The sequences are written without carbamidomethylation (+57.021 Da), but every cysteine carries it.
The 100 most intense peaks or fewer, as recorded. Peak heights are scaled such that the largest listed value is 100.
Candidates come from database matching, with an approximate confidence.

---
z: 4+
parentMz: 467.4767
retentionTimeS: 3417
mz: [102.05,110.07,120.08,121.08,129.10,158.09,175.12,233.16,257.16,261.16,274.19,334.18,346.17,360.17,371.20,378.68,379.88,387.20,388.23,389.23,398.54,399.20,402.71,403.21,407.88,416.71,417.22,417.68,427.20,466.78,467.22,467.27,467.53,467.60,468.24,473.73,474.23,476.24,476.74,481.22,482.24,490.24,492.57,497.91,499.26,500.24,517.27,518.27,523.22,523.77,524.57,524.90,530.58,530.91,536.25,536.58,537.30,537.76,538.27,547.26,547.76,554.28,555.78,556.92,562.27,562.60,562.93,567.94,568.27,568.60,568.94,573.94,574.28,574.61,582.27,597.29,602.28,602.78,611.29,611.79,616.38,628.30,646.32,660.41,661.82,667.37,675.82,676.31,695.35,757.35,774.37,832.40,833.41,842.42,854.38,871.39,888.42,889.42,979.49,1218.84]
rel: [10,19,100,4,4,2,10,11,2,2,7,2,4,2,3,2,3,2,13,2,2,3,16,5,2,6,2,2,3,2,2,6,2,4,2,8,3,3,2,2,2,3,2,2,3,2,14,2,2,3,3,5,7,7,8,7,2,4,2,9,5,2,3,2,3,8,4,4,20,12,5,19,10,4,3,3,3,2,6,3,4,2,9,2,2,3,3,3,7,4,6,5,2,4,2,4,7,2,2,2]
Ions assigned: 102.05 = imm(E); 110.07 = imm(H); 120.08 = imm(F); 121.08 = imm(F) M+1; 158.09 = y1-NH3; 175.12 = y1; 233.16 = a2; 257.16 = y2-NH3; 261.16 = b2; 274.19 = y2; 371.20 = y3-NH3; 378.68 = y6-H2O²⁺; 388.23 = y3; 389.23 = y3 M+1; 490.24 = b7²⁺; 497.91 = y11³⁺; 499.26 = y4-H2O; 500.24 = y4-NH3; 517.27 = y4; 518.27 = y4 M+1; 536.25 = y12³⁺; 536.58 = y12³⁺ M+1; 547.26 = b8²⁺; 547.76 = b8²⁺ M+1; 573.94 = y13³⁺; 574.28 = y13³⁺ M+1; 574.61 = y13³⁺ M+2; 582.27 = int(DRYF); 602.28 = b9-H2O²⁺; 602.78 = b9-NH3²⁺; 611.29 = b9²⁺; 611.79 = b9²⁺ M+1; 628.30 = y5-H2O; 646.32 = y5; 675.82 = b10²⁺; 695.35 = b5; 757.35 = y6-NH3; 774.37 = y6; 842.42 = b6; 871.39 = y7-NH3; 888.42 = y7; 889.42 = y7 M+1
Proposed peptides:
1. FLDRYFHNQEENVR (confidence 0.99)
Mods: none | Molecular formula: C83H119N25O25 | Error: -1.7 ppm | Share of listed intensity explained: 61% | Observed mass: 1865.878 Da

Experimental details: The sample originates from Homo sapiens. How were the ions fragmented? By HCD.